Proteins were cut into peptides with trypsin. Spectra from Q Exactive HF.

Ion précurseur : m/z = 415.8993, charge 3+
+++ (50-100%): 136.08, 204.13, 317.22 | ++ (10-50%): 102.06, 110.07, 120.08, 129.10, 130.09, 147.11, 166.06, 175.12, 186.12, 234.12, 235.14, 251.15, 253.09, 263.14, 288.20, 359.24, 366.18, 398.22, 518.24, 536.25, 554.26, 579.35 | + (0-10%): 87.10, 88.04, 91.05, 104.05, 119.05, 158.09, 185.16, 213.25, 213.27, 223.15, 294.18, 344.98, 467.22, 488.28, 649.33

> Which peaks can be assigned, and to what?
y1 (147.11); y2 (204.13); y3 (317.22); y5 (579.35); b2 (251.15); b3 (366.18); b4 (467.22); b5 (554.26); y1-H2O (129.10); y1-NH3 (130.09); y2-H2O (186.12); b5-H2O (536.25); b6-H2O (649.33); a2 (223.15); internal-YV-CO (235.14); internal-HD (253.09); internal-YV (263.14); immonium D (88.04); immonium H (110.07); immonium Y (136.08)

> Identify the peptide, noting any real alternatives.
LHDTSIYVLGK [99%]

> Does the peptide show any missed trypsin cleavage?
None present.

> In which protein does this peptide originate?
C-type lectin domain-containing protein (DPMN_100969, A0A9D4R7X0), residues 389 to 399.